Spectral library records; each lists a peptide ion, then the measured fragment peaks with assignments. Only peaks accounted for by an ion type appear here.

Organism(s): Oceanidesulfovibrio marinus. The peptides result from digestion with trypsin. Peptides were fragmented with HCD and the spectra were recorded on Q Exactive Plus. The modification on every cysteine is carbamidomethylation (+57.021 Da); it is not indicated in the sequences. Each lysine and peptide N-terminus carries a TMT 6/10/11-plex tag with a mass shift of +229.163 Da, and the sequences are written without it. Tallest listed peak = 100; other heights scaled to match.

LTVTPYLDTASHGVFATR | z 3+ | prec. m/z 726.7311
110.071 89 H immonium
120.081 12 F immonium
136.075 11 Y immonium
175.119 32 y1
225.098 7 internal SH
230.170 24 whole tag
233.128 16 internal PY-CO
261.123 14 internal PY
276.166 7 y2
343.253 17 b1
347.202 8 y3
394.213 45 y7^2
437.729 17 y8^2
444.301 14 b2
473.248 9 y9^2
489.233 25 internal PYLD
494.269 19 y4
523.772 21 y10^2
543.370 31 b3
593.341 10 y5
626.407 25 b4-H2O
644.417 100 b4
650.361 69 y6
720.727 16 precursor-H2O^3
767.887 10 y14^2
787.420 33 y7
793.425 10 b13^2
874.451 43 y8
904.534 47 b6
945.489 20 y9
1017.619 10 b7
1046.537 13 y10
1132.645 16 b8
1161.564 28 y11
1274.647 7 y12
Est. probability: 0.99

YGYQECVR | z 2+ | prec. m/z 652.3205
112.087 7 R-NH3 immonium
133.043 15 C(cam) immonium
158.093 16 y1-NH3
175.119 70 y1
230.170 100 whole tag
257.159 10 y2-NH3
274.185 8 y2
365.238 11 a1
393.233 22 b1
434.218 24 y3
450.251 11 b2
613.320 15 b3
741.378 19 b4
870.420 25 b5
911.405 23 y7
1030.453 19 b6
Est. probability: 0.99